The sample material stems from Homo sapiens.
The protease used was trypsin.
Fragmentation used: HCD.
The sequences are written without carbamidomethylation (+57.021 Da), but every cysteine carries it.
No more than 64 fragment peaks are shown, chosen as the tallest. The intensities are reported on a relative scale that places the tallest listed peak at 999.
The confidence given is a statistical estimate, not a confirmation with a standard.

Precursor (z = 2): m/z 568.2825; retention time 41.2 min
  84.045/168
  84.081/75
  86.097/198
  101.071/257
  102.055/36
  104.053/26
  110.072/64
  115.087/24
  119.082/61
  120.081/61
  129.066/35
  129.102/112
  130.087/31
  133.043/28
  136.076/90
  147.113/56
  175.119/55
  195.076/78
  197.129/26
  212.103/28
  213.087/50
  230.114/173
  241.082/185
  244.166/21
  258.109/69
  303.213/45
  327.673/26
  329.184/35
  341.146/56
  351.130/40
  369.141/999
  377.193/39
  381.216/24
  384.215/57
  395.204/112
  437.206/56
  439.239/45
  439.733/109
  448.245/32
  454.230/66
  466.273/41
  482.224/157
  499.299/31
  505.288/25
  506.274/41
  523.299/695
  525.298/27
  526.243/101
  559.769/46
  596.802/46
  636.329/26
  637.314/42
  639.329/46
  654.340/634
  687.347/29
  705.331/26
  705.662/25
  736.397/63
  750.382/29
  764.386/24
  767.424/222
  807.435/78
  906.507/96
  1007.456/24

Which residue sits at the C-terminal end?
Lysine, i.e. K.

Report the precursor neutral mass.
Neutral mass: 1134.550 Da; formula: (m/z − 1.00728) × 2.

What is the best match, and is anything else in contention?
(pyro)-QEQLMGYRK, confident

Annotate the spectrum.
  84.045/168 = a1
  84.081/75 = immonium K-17
  86.097/198 = immonium L/I
  101.071/257 = immonium Q
  102.055/36 = immonium E
  104.053/26 = immonium M
  110.072/64 = ?
  115.087/24 = ?
  119.082/61 = ?
  120.081/61 = ?
  129.066/35 = ?
  129.102/112 = y1-18
  130.087/31 = y1-17
  133.043/28 = ?
  136.076/90 = immonium Y
  147.113/56 = y1
  175.119/55 = ?
  195.076/78 = ?
  197.129/26 = ?
  212.103/28 = ?
  213.087/50 = a2
  230.114/173 = internal EQ-28
  241.082/185 = b2
  244.166/21 = ?
  258.109/69 = internal EQ
  303.213/45 = y2
  327.673/26 = y5^2+
  329.184/35 = ?
  341.146/56 = a3
  351.130/40 = b3-18
  369.141/999 = b3
  377.193/39 = internal GYR
  381.216/24 = ?
  384.215/57 = y6^2+
  395.204/112 = ?
  437.206/56 = ?
  439.239/45 = ?
  439.733/109 = y7-17^2+
  448.245/32 = y7^2+
  454.230/66 = a4
  466.273/41 = y3
  482.224/157 = b4
  499.299/31 = ?
  505.288/25 = y4-18
  506.274/41 = y4-17
  523.299/695 = y4
  525.298/27 = ?
  526.243/101 = ?
  559.769/46 = precursor-17^2+
  596.802/46 = ?
  636.329/26 = ?
  637.314/42 = y5-17
  639.329/46 = ?
  654.340/634 = y5
  687.347/29 = ?
  705.331/26 = ?
  705.662/25 = ?
  736.397/63 = ?
  750.382/29 = ?
  764.386/24 = ?
  767.424/222 = y6
  807.435/78 = ?
  906.507/96 = ?
  1007.456/24 = ?

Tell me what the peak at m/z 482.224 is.
The identity of the m/z 482.224 peak is b4: the first 4 residues (QEQL), charge 1+.

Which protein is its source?
E3 SUMO-protein ligase CBX4 (CBX4, O00257), residues 63 to 71.